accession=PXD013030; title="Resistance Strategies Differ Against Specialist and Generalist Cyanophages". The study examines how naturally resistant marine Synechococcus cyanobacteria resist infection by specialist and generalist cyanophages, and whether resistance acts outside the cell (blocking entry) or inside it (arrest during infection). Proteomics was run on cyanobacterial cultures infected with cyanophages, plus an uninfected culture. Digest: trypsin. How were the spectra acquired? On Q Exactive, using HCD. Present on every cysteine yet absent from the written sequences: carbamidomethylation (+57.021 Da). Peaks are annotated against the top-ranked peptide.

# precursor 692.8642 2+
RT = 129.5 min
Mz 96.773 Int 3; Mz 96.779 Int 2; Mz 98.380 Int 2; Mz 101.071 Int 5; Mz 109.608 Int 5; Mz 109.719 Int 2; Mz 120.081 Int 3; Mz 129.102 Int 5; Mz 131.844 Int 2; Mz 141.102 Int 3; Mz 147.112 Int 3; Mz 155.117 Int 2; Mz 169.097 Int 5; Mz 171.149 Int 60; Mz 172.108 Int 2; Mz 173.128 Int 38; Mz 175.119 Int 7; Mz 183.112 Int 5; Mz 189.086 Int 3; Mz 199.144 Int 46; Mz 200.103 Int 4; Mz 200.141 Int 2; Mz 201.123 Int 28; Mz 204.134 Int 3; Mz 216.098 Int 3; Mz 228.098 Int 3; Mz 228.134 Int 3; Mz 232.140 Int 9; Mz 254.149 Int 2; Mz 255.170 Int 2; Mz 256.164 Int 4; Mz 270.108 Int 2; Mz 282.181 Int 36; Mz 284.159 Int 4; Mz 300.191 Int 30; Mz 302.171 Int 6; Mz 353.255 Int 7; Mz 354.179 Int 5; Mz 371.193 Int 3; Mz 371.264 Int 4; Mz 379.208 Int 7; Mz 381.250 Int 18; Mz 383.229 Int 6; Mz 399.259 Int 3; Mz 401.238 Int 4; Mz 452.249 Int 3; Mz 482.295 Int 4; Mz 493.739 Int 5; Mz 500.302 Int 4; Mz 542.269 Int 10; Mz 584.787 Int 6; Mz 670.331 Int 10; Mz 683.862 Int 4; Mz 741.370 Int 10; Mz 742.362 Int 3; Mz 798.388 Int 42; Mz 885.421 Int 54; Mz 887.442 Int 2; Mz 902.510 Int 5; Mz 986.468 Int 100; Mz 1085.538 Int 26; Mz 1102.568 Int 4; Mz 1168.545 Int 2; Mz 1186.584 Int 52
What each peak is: 175.119 y1 +R | 232.140 y2 +G | 379.208 y3 +F | 542.269 y4 +Y | 670.331 y5 +Q | 741.370 y6 +A | 798.388 y7 +G | 885.421 y8 +S | 986.468 y9 +T | 493.739 y9++ | 1085.538 y10 +V | 1186.584 y11 +T | 199.144 b2 +VV | 300.191 b3 +T | 399.259 b4 +V | 500.302 b5 +T | 584.787 y11-H2O++ | 282.181 b3-H2O | 381.250 b4-H2O | 482.295 b5-H2O | 171.149 a2 | 371.264 a4 | 683.862 p-H2O++ | 172.108 internal AQ-CO | 173.128 internal VT-CO | 183.112 internal VT-H2O | 189.086 internal TS | 200.103 internal AQ | 201.123 internal VT | 216.098 internal SGA | 284.159 internal TVT-H2O | 302.171 internal TVT | 401.238 internal VTVT | 101.071 imm. Q | 120.081 imm. F
Match: VVTVTSGAQYFGR
Conf.: very strong, 99%
Chemical formula: C62H97N17O19 | Calculated monoisotopic mass: 1383.7147 Da | Explained intensity: 88% | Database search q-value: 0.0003 | Measured neutral mass: 1383.714 Da